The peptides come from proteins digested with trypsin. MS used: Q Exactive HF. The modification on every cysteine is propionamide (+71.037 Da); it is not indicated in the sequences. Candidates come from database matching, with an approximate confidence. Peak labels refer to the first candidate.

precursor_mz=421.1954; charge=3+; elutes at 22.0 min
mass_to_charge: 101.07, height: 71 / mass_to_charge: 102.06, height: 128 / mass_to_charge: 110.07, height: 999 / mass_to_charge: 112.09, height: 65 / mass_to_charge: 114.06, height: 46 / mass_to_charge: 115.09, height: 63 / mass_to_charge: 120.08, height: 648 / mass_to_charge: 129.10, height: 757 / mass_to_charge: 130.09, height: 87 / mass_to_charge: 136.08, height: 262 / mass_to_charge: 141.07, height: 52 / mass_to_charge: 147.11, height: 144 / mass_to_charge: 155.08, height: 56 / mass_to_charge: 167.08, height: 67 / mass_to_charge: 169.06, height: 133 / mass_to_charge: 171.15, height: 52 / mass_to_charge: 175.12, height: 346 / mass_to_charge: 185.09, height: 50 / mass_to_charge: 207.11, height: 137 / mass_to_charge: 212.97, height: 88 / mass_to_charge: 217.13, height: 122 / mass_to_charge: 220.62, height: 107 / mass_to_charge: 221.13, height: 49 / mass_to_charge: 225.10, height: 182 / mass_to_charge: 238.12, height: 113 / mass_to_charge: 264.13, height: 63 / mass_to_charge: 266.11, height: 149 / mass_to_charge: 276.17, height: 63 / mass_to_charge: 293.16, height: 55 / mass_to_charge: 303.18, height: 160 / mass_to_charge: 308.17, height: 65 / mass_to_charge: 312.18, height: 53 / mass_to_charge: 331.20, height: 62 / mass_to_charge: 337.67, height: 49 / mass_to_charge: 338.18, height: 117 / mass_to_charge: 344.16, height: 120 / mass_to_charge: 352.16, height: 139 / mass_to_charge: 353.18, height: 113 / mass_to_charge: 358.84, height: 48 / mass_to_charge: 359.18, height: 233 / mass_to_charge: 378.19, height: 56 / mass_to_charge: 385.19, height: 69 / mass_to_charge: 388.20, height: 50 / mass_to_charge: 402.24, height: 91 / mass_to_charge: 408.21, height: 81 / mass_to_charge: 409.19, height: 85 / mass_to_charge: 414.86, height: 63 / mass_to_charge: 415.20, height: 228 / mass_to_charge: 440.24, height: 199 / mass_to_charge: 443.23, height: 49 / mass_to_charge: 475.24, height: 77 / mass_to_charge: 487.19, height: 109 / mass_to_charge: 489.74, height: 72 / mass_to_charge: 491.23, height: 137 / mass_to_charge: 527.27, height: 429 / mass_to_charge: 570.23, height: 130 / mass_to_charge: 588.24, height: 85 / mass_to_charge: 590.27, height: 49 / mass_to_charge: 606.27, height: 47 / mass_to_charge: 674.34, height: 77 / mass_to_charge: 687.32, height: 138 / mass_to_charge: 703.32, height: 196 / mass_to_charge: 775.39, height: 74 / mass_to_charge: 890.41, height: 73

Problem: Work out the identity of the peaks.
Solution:
ion	m/z
imm Q	101.07
imm H	110.07
imm R-NH3	112.09
imm F	120.08
y1	175.12
y3 2+	220.62
b2	225.10
y4 2+	264.13
y2	303.18
y5 2+	337.67
y6 2+	388.20
y3	440.24
b4	487.19
y4	527.27
b5-H2O	570.23
b5	588.24
y5	674.34
y6	775.39
y7	890.41

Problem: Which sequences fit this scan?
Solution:
1) HSFDTFSHQR	0.99

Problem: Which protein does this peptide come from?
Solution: Aldehyde dehydrogenase family 3 member A2 (ALDH3A2, A0A3Q1LJ52), residues 459 to 468.

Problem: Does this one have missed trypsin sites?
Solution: Zero.